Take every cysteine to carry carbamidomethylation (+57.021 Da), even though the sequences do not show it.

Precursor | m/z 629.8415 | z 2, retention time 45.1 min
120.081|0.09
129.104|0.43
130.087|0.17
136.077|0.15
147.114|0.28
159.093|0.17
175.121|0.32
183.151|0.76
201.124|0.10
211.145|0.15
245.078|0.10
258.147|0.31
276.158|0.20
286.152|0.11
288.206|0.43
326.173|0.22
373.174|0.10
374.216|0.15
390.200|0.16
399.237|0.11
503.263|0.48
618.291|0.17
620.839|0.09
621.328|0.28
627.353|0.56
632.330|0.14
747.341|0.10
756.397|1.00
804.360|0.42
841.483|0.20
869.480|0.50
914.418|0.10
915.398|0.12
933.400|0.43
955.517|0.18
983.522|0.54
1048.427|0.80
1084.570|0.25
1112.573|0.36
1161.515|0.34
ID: RLEIDELNQ(deam)K
P(correct): 0.99
Modifications: deamidation on Q9; Formula: C53H91N15O20; Calculated monoisotopic mass: 1257.6565 Da; Precursor error: +9.5 ppm; Bond coverage: 6 of 9
Ions assigned:
* 129.104 = y1-H2O
* 130.087 = y1-NH3
* 147.114 = y1
* 245.078 = internal DE
* 258.147 = y2-H2O
* 276.158 = y2
* 373.174 = y3-NH3
* 390.200 = y3
* 399.237 = b3
* 620.839 = p-H2O++
* 621.328 = p-NH3++
* 627.353 = b5
* 632.330 = y5
* 756.397 = b6
* 841.483 = a7
* 869.480 = b7
* 983.522 = b8
* 1084.570 = y9-H2O
* 1112.573 = b9

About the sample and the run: Digestion of the proteins employed trypsin. Recorded with HCD fragmentation (instrument: Orbitrap Fusion Lumos).